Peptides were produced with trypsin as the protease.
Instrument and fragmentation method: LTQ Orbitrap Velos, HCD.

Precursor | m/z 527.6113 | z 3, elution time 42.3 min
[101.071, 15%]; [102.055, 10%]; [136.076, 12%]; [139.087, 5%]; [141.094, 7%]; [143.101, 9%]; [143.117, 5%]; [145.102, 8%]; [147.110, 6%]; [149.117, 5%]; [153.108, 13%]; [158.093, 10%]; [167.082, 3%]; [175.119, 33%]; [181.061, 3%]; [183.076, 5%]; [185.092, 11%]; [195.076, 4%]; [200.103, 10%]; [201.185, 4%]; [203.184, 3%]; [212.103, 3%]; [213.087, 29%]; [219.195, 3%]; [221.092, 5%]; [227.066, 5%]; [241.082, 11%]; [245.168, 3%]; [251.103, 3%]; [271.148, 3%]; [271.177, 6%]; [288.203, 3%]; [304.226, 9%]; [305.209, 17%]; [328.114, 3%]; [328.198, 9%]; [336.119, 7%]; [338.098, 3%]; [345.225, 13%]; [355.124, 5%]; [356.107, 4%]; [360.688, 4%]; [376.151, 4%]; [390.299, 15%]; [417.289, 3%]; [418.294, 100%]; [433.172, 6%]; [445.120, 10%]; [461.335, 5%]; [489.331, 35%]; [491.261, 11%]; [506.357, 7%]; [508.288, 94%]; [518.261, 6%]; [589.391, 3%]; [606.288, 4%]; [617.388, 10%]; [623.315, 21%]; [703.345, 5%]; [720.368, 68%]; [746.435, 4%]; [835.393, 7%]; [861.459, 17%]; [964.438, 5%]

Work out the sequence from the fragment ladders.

The precursor has m/z 527.6113 and charge 3+, which gives a neutral mass of 1579.812 Da.

The y series is read from the C-terminus and starts from water plus a proton (19.018):
y1 175.119: +156.101 = R
y2 288.203: +113.084 = L/I
y3 345.225: +57.022 = G
y4 508.288: +163.063 = Y
y5 623.315: +115.027 = D
y6 720.368: +97.053 = P
y7 835.393: +115.025 = D
y8 964.438: +129.045 = E
What is left from the last y ion to MH+: 616.38 = an unread stretch

The b-ion series, read from the N-terminus, with a start of 1.007 (one proton):
b1 418.294: +417.287 = L/I with the terminal +304.21
b2 489.331: +71.037 = A
b3 617.388: +128.057 = Q
b4 746.435: +129.047 = E
b5 861.459: +115.024 = D

The peptide in the match is (+304.21)-LAQEDPDYGLR, at 1579.815 Da by calculation. The mass differences alone cannot distinguish L from I.

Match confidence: 99%
Fragment annotation:
immonium Q	101.071
immonium E	102.055
immonium Y	136.076
y1-NH3	158.093
y1	175.119
internal-DP-CO	185.092
internal-AQ	200.103
internal-DP	213.087
internal-YG	221.092
y2-NH3	271.177
y2	288.203
whole tag	305.209
internal-DPD	328.114
y3-NH3	328.198
internal-DYG	336.119
y3	345.225
y6^2+	360.688
internal-PDY	376.151
a1	390.299
b1	418.294
internal-PDYG	433.172
a2	461.335
b2	489.331
y4-NH3	491.261
y4	508.288
a3	589.391
y5-NH3	606.288
b3	617.388
y5	623.315
y6-NH3	703.345
y6	720.368
b4	746.435
y7	835.393
b5	861.459
y8	964.438